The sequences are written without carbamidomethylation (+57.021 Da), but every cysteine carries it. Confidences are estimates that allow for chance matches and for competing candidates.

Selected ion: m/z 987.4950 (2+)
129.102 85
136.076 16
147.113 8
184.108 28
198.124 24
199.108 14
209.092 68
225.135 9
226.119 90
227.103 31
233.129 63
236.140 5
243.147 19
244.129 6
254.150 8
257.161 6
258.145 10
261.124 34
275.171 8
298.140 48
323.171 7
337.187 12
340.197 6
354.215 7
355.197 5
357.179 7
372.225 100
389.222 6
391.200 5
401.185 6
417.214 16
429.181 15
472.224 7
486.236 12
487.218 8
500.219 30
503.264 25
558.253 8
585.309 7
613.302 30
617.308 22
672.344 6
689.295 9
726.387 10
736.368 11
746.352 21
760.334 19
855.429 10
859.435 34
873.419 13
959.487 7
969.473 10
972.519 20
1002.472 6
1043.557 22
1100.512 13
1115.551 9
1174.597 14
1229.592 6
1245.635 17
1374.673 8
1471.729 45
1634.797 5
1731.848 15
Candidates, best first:
* NKPYPEAMAILENMPQK (high)
Precursor error: +0.2 ppm; Explained intensity: 83%; Cleavages seen: 15 of 16; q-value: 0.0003; Observed mass: 1972.975 Da; Residues whose order the peaks leave open: N1-K2
Interpreted peaks: 372.225 -> y3, 226.119 -> b2-NH3, 129.102 -> y1-H2O, 209.092 -> internal-PE-H2O, 233.129 -> internal-PY-CO, 298.140 -> internal-PEA, 1471.729 -> b13, 261.124 -> internal-PY, 859.435 -> y7, 227.103 -> internal-PE, 500.219 -> internal-PEAMA, 613.302 -> internal-PEAMAI, 503.264 -> b4, 1043.557 -> y9, 617.308 -> y5, 746.352 -> y6, 972.519 -> y8, 243.147 -> b2, 1245.635 -> y11, 136.076 -> immonium Y, 1731.848 -> y15, 429.181 -> internal-PEAM, 199.108 -> internal-PE-CO, 1174.597 -> y10, 486.236 -> b4-NH3, 736.368 -> b13++, 258.145 -> y2-NH3, 225.135 -> b2-H2O, 689.295 -> internal-PYPEAM, 1115.551 -> b10, 558.253 -> internal-PYPEA, 275.171 -> y2, 487.218 -> internal-PYPE, 147.113 -> y1, 1374.673 -> y12, 357.179 -> internal-LEN, 323.171 -> b3-NH3, 354.215 -> y3-H2O, 340.197 -> b3, 257.161 -> y2-H2O, 1002.472 -> b9, 389.222 -> internal-KPY, 1634.797 -> y14, 355.197 -> y3-NH3

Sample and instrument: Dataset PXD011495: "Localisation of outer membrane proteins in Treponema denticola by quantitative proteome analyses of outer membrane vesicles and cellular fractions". The analysed material came from Treponema denticola ATCC 35405. Proteins were digested with trypsin. Fragmentation was carried out by HCD, with Q Exactive as the instrument.